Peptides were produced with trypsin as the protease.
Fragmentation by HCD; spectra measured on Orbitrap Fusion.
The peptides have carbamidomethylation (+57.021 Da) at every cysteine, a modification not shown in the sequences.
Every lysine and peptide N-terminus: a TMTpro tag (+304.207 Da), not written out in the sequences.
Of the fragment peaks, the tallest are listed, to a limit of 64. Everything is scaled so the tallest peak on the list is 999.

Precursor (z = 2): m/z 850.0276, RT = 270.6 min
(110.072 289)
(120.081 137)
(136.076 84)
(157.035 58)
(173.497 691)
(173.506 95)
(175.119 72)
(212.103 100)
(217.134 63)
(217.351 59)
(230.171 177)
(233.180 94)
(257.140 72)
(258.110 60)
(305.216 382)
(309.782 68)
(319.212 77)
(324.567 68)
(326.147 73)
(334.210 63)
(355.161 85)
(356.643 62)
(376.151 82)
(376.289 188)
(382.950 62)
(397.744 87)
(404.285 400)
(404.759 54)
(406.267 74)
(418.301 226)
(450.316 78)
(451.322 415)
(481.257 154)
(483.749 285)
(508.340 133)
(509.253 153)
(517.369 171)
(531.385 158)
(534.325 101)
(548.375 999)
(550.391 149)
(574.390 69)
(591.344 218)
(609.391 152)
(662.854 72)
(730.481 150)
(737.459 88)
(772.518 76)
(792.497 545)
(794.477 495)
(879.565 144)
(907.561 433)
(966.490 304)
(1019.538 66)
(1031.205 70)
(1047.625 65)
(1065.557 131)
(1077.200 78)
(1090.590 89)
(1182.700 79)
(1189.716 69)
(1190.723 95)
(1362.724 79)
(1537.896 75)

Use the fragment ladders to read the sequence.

The precursor's neutral mass is 1698.041 Da, given m/z 850.0276 and charge 2+.

y ladder as read from the C-terminus, with water plus a proton (19.018) as the base:
y1 451.322: +432.304 = K(+304.21)
y2 548.375: +97.053 = P
y4 792.497: +244.122 = perhaps F + P, or L/I + M (order unknown)
y 1182.700: +390.203 = a gap, left open
The whole peptide (MH+) lies 516.35 above the last y ion, matching perhaps L/I + V, after taking off the terminal +304.21 (order unknown)

Beginning at a proton (1.007), read the b ions from the N-terminus:
b1 404.285: +403.278 = V with the terminal +304.21
b2 517.369: +113.084 = L/I
b3 574.390: +57.021 = G
b4 737.459: +163.069 = Y
b5 794.477: +57.018 = G
b6 907.561: +113.084 = L/I

Partial sequence: VLGYGL[244.122]PK. I and L are not distinguished.

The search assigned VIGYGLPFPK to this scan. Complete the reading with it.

- PF: calculated 244.121, observed 244.122
Calculated mass 1698.037 Da; observed 1698.041 Da.

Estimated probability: 0.99
Explained peaks:
120.081  imm. F
136.076  imm. Y
305.216  cleaved tag
376.289  a1
404.285  b1
451.322  y1
517.369  b2
548.375  y2
574.390  b3
737.459  b4
792.497  y4
794.477  b5
879.565  a6
907.561  b6
1182.700  y8